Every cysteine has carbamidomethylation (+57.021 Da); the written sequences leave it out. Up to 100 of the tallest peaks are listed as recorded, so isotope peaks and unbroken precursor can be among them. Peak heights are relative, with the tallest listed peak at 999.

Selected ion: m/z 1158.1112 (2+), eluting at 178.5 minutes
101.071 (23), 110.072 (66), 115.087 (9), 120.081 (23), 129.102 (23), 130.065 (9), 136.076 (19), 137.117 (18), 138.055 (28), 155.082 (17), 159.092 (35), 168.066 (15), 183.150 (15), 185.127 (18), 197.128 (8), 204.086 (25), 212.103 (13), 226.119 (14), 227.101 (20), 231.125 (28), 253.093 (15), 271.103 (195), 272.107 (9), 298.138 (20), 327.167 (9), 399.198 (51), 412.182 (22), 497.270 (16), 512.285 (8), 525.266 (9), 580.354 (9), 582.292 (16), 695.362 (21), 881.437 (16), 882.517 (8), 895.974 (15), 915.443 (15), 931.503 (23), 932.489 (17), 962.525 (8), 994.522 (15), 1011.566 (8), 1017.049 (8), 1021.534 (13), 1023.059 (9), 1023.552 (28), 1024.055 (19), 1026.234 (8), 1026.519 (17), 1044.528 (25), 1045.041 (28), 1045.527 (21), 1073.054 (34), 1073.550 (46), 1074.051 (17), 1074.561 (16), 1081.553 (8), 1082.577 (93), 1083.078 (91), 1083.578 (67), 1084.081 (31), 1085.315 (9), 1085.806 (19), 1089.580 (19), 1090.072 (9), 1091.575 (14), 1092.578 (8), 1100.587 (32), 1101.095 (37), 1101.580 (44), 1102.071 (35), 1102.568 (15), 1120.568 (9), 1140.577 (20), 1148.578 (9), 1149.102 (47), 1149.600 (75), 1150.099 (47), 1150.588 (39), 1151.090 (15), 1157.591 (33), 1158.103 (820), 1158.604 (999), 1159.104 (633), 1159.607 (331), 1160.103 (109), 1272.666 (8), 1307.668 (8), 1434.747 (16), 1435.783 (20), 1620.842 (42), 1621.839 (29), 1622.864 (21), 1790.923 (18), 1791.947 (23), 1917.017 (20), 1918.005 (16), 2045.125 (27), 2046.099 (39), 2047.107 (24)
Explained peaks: y2 = 271.103 | y3 = 399.198 | y4 = 512.285 | y7 = 882.517 | y8 = 1011.566 | y11 = 1434.747 | y13 = 1620.842 | y15 = 1790.923 | y15²⁺ = 895.974 | y16²⁺ = 931.503 | y18²⁺ = 1044.528 | y19²⁺ = 1073.054 | y20²⁺ = 1101.580 | b6 = 525.266 | b7 = 582.292 | b8 = 695.362 | b10 = 881.437 | b18 = 1917.017 | b19 = 2045.125 | b19²⁺ = 1023.059 | b20²⁺ = 1091.575 | y2-H2O = 253.093 | y8-NH3 = 994.522 | b20-H2O²⁺ = 1082.577 | a6 = 497.270 | prec-H2O²⁺ = 1149.102 | prec-NH3²⁺ = 1149.600 | prec²⁺ = 1158.103 | internal GP = 155.082 | internal GGP = 212.103 | internal PE = 227.101 | internal PEA = 298.138 | imm H = 110.072 | imm F = 120.081 | imm Y = 136.076 | y2 M+1 = 272.107 | y19²⁺ M+1 = 1073.550 | y19²⁺ M+2 = 1074.051 | y19²⁺ M+3 = 1074.561 | b20-H2O²⁺ M+1 = 1083.078 | b20-H2O²⁺ M+2 = 1083.578 | b20-H2O²⁺ M+3 = 1084.081 | prec-NH3²⁺ M+1 = 1150.099 | prec²⁺ M+1 = 1158.604 | prec²⁺ M+2 = 1159.104 | prec²⁺ M+3 = 1159.607 | y13 M+1 = 1621.839 | b18 M+1 = 1918.005
ID: LGGPEAGLGEYLFERLTLKHD
Posterior probability: 99%
Close rivals: n/a
Intensity explained: 80%

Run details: Derived from Homo sapiens. Sample details: material: prostate tissue (FFPE radical prostatectomy); extract: whole cell protein extract, SAX fractionated; method: Super-SILAC spike-in reference, Q Exactive. Fragmentation method: HCD.